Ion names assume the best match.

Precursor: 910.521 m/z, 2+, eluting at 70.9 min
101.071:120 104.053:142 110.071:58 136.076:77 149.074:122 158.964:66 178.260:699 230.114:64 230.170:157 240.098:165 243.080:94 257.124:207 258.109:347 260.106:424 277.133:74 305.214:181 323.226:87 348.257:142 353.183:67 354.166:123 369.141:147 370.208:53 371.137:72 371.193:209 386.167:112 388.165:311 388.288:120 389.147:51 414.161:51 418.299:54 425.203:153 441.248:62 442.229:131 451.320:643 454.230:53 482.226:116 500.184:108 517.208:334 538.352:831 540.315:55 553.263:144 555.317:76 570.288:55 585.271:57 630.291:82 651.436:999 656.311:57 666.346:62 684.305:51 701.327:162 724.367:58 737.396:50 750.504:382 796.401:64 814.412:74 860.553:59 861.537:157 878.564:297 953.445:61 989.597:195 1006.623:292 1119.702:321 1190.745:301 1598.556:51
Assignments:
mz,ion
451.320,y1
538.352,y2
651.436,y3
750.504,y4
878.564,y5
1006.623,y6
1119.702,y7
1190.745,y8
260.106,b2
388.165,b3
517.208,b4
630.291,b5
701.327,b6
814.412,b7
860.553,y5-H2O
861.537,y5-NH3
989.597,y6-NH3
243.080,b2-NH3
371.137,b3-NH3
500.184,b4-NH3
684.305,b6-NH3
796.401,b7-H2O
230.114,internal-QE-CO
240.098,internal-QE-H2O
257.124,internal-QQ
258.109,internal-QE
353.183,internal-QEI-H2O
370.208,internal-LQQ
371.193,internal-QEI
386.167,internal-QQE
441.248,internal-ALQQ
442.229,internal-QEIA
101.071,Q immonium
104.053,M immonium
305.214,whole tag
ID: MQQEIALQQVLSK(tmtpro) (firm)
PTMs: a TMTpro tag on K13 | Share of listed intensity explained: 72% | Protein match: Mitochondrial calcium uniporter regulator 1 (Mcur1, Q9CXD6) | Position in protein: 192-204 | Organism: Mus musculus | Precursor neutral mass: 1819.027 Da | Residues the ladder does not order: M1-Q2

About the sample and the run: Sample source (organism): Mus musculus. Recorded for this sample: material: heart. Digestion of the proteins employed trypsin. The instrument in this experiment was Orbitrap Fusion Lumos; ions were fragmented by HCD.